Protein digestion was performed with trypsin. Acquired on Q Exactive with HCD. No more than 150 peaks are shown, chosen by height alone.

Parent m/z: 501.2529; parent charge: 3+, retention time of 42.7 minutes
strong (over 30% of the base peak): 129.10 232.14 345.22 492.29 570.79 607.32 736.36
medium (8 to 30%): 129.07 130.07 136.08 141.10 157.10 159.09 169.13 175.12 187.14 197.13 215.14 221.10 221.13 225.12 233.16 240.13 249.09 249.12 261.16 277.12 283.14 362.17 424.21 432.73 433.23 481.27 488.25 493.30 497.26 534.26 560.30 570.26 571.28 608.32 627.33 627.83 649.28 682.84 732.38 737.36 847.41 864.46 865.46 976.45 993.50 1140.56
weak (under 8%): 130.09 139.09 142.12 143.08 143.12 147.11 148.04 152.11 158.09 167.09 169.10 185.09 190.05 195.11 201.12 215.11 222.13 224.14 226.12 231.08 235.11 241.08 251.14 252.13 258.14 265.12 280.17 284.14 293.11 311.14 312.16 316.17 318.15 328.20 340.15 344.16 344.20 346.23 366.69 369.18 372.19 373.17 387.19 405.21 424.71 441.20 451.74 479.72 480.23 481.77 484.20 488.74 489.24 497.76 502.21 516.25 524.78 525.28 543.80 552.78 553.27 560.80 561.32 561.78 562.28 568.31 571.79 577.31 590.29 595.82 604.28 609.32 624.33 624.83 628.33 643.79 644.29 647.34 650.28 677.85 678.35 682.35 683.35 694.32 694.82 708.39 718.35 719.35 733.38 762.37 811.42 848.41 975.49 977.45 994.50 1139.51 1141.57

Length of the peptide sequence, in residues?
The peptide is 12 residues long.

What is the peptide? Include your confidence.
1. M[+15.9949]TIFEKEN[+0.9840]FIGR (confidence 0.99)

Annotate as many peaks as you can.
175.12 (y1+), 232.14 (y2+), 345.22 (y3+), 492.29 (y4+), 607.32 (y5+), 736.36 (y6+), 864.46 (y7+), 432.73 (y7++), 993.50 (y8+), 497.26 (y8++), 1140.56 (y9+), 570.79 (y9++), 627.33 (y10++), 677.85 (y11++), 249.09 (b2+), 362.17 (b3+), 158.09 (y1-NH3+), 215.11 (y2-NH3+), 328.20 (y3-NH3+), 590.29 (y5-NH3+), 718.35 (y6-H2O+), 975.49 (y8-H2O+), 488.25 (y8-H2O++), 488.74 (y8-NH3++), 561.78 (y9-H2O++), 185.09 (b2-CH4SO+), 231.08 (b2-H2O+), 344.16 (b3-H2O+), 1139.51 (b9-H2O+), 570.26 (b9-H2O++), 221.10 (a2+), 187.14 (int(TI-CO)), 197.13 (int(TI-H2O)), 215.14 (int(TI)), 233.16 (int(IF-CO)), 240.13 (int(EK-H2O)), 249.12 (int(FE-CO)), 258.14 (int(EK)), 261.16 (int(IF)), 277.12 (int(FE)), 373.17 (int(KEN[+0.9840])), 405.21 (int(FEK)), 534.26 (int(FEKE)), 346.23 (y3+ M+1), 433.23 (y7++ M+1), 489.24 (y8-NH3++ M+1), 493.30 (y4+ M+1), 497.76 (y8++ M+1), 562.28 (y9-H2O++ M+1), 608.32 (y5+ M+1), 609.32 (y5+ M+2), 627.83 (y10++ M+1), 628.33 (y10++ M+2), 678.35 (y11++ M+1), 719.35 (y6-H2O+ M+1), 737.36 (y6+ M+1), 865.46 (y7+ M+1), 994.50 (y8+ M+1), 1141.57 (y9+ M+1)

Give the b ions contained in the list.
b2 and b3.

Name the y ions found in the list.
y1, y2, y3, y4, y5, y6, y7, y8, y9, y10 and y11.